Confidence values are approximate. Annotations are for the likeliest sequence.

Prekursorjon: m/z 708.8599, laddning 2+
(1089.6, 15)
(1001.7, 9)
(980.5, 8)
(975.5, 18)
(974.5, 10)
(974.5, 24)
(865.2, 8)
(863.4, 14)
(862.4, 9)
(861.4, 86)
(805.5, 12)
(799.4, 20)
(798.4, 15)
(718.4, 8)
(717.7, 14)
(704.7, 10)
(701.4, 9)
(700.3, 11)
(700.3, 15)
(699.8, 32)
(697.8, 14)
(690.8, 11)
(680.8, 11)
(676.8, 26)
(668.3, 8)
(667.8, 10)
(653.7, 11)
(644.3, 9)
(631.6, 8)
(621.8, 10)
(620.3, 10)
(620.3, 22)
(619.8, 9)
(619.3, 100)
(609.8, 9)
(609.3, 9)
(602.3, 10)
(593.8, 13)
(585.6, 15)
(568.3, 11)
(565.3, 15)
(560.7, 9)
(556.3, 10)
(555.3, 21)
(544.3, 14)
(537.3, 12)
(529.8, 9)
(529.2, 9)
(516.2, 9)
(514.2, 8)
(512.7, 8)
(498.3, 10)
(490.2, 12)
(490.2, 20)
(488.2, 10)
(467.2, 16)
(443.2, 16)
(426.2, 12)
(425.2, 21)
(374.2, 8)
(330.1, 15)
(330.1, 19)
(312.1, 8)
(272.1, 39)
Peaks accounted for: y2 at 272.1, y4 at 490.2, y5 at 619.3, y6 at 861.4, y7 at 974.5, y8++ at 544.3, y10++ at 644.3, b3 at 330.1, b4 at 443.2, b6 at 798.4, b3-H2O at 312.1, b4-H2O at 425.2, b8-H2O at 980.5, prec-H2O++ at 699.8, y6 isotope at 862.4
Sequence: EAELLK[+114.0429]EAM[+15.9949]PR
How sure: 99%
Runners-up: none in contention
Modifications: a diglycine remnant of ubiquitin on K6 and oxidation on M9
Precursor error: -1.8 ppm
Matched intensity: 42%
Bonds covered: 7 of 10
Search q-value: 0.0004
Source protein: Beta-1,3-glucan synthase (GSL2, A0A1W7HIL6)
Protein positions: 489-499

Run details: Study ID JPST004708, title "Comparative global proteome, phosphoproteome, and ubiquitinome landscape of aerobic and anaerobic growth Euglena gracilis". In terms of species, the sample is from Euglena gracilis. Conditions of this sample: strain: NIES-48; material: cells; treatment: aerobic; medium: nitrogen-free modified Cramer-Myers medium pH 3.5; extract: K-epsilon-GG ubiquitin remnant peptide enrichment; method: timsTOF HT, 60 min gradient, DDA. Cleavage enzyme: trypsin. MS2 resolution: low (0.5 m/z tolerance).